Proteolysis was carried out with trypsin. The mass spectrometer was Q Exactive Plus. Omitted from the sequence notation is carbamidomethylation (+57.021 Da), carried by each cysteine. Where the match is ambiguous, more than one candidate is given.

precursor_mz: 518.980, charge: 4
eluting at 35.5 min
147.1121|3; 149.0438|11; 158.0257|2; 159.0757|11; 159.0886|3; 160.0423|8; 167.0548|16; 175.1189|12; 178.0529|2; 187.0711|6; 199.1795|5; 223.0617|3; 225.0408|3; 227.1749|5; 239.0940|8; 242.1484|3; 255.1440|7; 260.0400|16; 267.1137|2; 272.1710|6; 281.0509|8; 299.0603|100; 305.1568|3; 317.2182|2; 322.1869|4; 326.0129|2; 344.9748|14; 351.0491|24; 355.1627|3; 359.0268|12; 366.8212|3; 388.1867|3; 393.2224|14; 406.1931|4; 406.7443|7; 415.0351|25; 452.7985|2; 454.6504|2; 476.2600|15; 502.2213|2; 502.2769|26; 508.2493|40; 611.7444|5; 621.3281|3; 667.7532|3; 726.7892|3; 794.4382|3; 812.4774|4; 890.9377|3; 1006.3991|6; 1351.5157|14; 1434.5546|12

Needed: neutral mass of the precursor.
2071.891 Da. Working: subtract the proton mass 1.00728 from the m/z, then multiply by 4.

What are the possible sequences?
DAEGMEHHVSEETLDAFR
Confidence in the match: 0.99

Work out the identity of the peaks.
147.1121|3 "none"; 149.0438|11 "none"; 158.0257|2 "none"; 159.0757|11 "a2"; 159.0886|3 "none"; 160.0423|8 "none"; 167.0548|16 "none"; 175.1189|12 "y1"; 178.0529|2 "none"; 187.0711|6 "b2"; 199.1795|5 "none"; 223.0617|3 "none"; 225.0408|3 "none"; 227.1749|5 "none"; 239.0940|8 "none"; 242.1484|3 "none"; 255.1440|7 "none"; 260.0400|16 "none"; 267.1137|2 "none"; 272.1710|6 "none"; 281.0509|8 "none"; 299.0603|100 "none"; 305.1568|3 "y2-17"; 317.2182|2 "none"; 322.1869|4 "y2"; 326.0129|2 "none"; 344.9748|14 "none"; 351.0491|24 "none"; 355.1627|3 "none"; 359.0268|12 "none"; 366.8212|3 "none"; 388.1867|3 "none"; 393.2224|14 "y3"; 406.1931|4 "none"; 406.7443|7 "none"; 415.0351|25 "none"; 452.7985|2 "none"; 454.6504|2 "none"; 476.2600|15 "none"; 502.2213|2 "none"; 502.2769|26 "none"; 508.2493|40 "y4"; 611.7444|5 "b11(2+)"; 621.3281|3 "y5"; 667.7532|3 "none"; 726.7892|3 "b13(2+)"; 794.4382|3 "none"; 812.4774|4 "none"; 890.9377|3 "none"; 1006.3991|6 "b9"; 1351.5157|14 "b12"; 1434.5546|12 "b13-18"

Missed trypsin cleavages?
No, none.

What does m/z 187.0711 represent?
m/z 187.0711 is due to b2, that is, the first 2 residues (DA), charge 1+.

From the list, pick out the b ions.
b2, b9, b11, b12 and b13.